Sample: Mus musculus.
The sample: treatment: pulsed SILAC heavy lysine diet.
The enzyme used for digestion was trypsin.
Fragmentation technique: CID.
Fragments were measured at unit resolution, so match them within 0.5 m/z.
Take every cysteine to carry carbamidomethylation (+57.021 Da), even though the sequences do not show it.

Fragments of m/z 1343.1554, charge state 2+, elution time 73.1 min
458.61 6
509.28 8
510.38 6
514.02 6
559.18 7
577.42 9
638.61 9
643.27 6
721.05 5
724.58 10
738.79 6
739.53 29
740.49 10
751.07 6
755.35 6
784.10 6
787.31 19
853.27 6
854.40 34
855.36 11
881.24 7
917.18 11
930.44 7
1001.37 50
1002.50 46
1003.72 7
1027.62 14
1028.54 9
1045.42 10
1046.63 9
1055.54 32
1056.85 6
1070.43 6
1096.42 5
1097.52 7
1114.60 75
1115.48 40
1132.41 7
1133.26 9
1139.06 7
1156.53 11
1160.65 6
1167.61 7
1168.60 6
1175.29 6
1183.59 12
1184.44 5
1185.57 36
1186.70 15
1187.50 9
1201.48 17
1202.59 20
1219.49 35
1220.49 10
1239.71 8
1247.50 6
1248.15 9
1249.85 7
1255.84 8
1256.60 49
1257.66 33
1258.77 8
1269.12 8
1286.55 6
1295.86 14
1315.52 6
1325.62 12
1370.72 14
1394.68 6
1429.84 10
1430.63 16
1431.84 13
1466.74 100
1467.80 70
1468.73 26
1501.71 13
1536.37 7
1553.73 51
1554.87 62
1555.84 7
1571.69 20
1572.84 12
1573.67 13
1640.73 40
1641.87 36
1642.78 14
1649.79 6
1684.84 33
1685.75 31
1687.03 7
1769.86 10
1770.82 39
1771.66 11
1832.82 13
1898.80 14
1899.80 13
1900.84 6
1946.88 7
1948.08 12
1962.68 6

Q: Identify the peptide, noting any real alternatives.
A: SSSLSDPLEESSPIAAIFDTENLEK[Label:13C(6)] (near certain)

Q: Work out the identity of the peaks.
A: 1466.74 y(13) | 1114.60 y(9) | 1467.80 y(13) 13C | 1553.73 y(14) | 1001.37 y(8) | 1256.60 y(11) | 1115.48 y(9) 13C | 1640.73 y(15) | 1185.57 y(10) | 1641.87 y(15) 13C | 1219.49 b(12) | 854.40 y(7) | 1257.66 y(11) 13C | 1684.84 b(17) | 1685.75 b(17) 13C | 739.53 y(6) | 1571.69 b(16) | 787.31 b(8) | 1201.48 b(12)-H2O | 1186.70 y(10) 13C | 1898.80 y(17) | 1899.80 y(17) 13C | 1572.84 b(16) 13C | 855.36 y(7) 13C | 1156.53 y(21)++ | 1769.86 y(16) | 740.49 y(6) 13C | 1045.42 b(10) | 1220.49 b(12) 13C | 509.28 y(4) | 1239.71 y(11)-NH3 | 1097.52 y(9)-NH3 | 1132.41 b(11) | 1167.61 y(10)-H2O | 1946.88 b(19) | 559.18 b(6)-H2O

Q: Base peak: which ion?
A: mz=1466.74; ion=y(13); description=the last 13 residues (PIAAIFDTENLEK), charge 1+